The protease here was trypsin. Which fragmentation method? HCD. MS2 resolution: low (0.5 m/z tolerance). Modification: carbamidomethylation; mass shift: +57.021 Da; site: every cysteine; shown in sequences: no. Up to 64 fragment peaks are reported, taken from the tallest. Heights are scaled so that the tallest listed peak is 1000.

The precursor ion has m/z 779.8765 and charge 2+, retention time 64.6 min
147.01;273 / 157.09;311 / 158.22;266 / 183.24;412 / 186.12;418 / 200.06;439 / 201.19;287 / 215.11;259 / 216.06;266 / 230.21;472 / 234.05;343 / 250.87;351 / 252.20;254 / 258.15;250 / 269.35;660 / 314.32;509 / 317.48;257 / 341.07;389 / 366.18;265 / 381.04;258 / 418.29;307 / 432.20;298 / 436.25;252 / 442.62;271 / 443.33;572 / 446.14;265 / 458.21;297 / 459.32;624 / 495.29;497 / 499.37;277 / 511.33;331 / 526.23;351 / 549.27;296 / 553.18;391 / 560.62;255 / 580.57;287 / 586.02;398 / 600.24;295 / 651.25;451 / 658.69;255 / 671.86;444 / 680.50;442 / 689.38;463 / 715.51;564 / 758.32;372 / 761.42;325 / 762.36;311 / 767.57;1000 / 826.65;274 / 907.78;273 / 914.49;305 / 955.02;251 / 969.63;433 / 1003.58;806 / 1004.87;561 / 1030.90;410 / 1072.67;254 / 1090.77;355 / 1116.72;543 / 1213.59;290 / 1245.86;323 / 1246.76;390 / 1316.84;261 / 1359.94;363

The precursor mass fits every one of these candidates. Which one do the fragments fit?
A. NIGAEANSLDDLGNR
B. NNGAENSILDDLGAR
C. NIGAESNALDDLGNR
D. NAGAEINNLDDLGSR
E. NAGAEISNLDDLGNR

Answer: E (NAGAEISNLDDLGNR). Matched b and y ions: 4 for A, 2 for B, 3 for C, 9 for D and 11 for E.

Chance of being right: 99%
Fragment matches:
m/z 1003.58: y9
m/z 459.32: y4
m/z 443.33: b5
m/z 1116.72: y10
m/z 314.32: b4
m/z 689.38: y6
m/z 186.12: b2
m/z 1245.86: y11
m/z 1213.59: b12
m/z 1316.84: y12
m/z 215.11: a3
m/z 1072.67: a11